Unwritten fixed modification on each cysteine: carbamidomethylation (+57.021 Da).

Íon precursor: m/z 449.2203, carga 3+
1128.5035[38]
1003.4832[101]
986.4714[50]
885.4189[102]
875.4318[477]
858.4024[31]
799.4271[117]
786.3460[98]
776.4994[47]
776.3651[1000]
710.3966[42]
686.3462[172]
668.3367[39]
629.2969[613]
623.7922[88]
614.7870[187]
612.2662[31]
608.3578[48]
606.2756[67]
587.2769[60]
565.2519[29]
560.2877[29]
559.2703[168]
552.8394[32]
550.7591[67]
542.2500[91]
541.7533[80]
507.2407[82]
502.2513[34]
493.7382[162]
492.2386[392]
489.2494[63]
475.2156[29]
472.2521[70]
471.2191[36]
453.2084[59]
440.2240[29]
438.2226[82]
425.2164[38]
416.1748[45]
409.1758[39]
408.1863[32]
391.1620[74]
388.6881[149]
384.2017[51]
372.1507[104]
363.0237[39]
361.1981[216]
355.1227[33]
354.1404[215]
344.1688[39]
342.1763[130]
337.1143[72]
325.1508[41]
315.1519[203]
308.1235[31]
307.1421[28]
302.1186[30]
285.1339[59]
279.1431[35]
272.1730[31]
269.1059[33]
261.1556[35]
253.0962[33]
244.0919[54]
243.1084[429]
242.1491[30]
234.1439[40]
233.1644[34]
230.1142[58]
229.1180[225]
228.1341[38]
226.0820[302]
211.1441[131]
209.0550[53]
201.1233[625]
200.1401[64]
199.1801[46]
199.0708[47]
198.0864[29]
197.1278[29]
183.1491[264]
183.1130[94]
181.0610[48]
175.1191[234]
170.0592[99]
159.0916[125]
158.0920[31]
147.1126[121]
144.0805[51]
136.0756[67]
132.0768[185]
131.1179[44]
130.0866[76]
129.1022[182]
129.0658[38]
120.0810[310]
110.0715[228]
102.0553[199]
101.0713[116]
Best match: VENQVFHMWR - 99%
Mods: none
Molecular formula: C61H88N18O15S
Mass error: -0.5 ppm
Backbone bonds with an ion: 9 of 9
From protein: Transmembrane emp24 domain-containing protein 6 (Tmed6, Q9CQG0)
Observed mass: 1344.639 Da
Residues whose order the peaks leave open: none
Peak assignments: y5 776.37, a2 201.12, y4 629.30, y6 875.43, int NQ 243.11, y3 492.24, imm(F) 120.08, int EN-H2O 226.08, y1 175.12, imm(H) 110.07, b2 229.12, y2 361.20, int ENQ-H2O 354.14, y4 2+ 315.15, imm(E) 102.06, y9-H2O 2+ 614.79, y8 2+ 559.27, y7-NH3 2+ 493.74, y5 2+ 388.69, int NQV 342.18, imm(W) 159.09, imm(Q) 101.07, int ENQ 372.15, y7 1003.48, y9 2+ 623.79, y6 2+ 438.22, y8-NH3 2+ 550.76, int QV-CO 200.14, int FH 285.13, b4-H2O 453.21, int EN 244.09, int VFH 384.20, y7-NH3 986.47, int FHM 416.17, b3-H2O 325.15, y2-NH3 344.17, int QV 228.13, b4 471.22, y7 2+ 502.25, int HM 269.11, y1-NH3 158.09, y4-NH3 612.27, y6-NH3 858.40, y3-NH3 475.22

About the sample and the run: The sample derives from Mus musculus. Recorded for this sample: genotype: wild type; material: spleen; extract: integral membrane fraction (carbonate-extracted); time: adult. Proteins were proteolysed with trypsin.